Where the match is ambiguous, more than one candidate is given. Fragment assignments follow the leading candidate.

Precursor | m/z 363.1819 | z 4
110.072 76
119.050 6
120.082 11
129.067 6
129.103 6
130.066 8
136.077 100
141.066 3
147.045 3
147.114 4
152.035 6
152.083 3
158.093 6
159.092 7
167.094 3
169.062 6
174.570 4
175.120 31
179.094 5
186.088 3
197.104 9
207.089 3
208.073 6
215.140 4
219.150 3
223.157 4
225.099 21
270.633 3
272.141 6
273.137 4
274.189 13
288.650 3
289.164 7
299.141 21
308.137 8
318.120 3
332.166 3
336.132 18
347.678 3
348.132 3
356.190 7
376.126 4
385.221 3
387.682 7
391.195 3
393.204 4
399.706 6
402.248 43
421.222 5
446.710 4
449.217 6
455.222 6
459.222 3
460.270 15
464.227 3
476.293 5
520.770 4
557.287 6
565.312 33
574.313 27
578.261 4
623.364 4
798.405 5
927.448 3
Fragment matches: 175.120 is y1, 274.189 is y2, 460.270 is y3, 574.313 is y4, 356.190 is y5²⁺, 798.405 is y6, 399.706 is y6²⁺, 927.448 is y7, 464.227 is y7²⁺, 520.770 is y8²⁺, 393.204 is y9³⁺, 186.088 is b2, 557.287 is y4-NH3, 347.678 is y5-NH3²⁺, 391.195 is y6-NH3²⁺, 455.222 is y7-H2O²⁺, 169.062 is b2-NH3, 158.093 is a2, 110.072 is imm(H), 159.092 is imm(W)
Possible sequences:
  GQSHIESHNWVR - 99%
Modifications: none
Precursor mass error: +5.2 ppm
Backbone bonds with an ion: 10 of 11
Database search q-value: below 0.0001
Source protein: Aminomethyltransferase (GCV1, A0A1D8PPW9)
Protein's organism: Candida albicans
Precursor neutral mass: 1448.698 Da
Stretches of unproven order: G1-Q2

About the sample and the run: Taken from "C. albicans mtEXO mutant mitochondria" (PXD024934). The sample derives from Candida albicans. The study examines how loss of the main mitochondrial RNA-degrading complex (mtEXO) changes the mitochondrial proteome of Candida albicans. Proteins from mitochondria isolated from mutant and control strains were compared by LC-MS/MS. Digested with trypsin. The fragmentation method was HCD, and the measurements were made on LTQ Orbitrap Elite.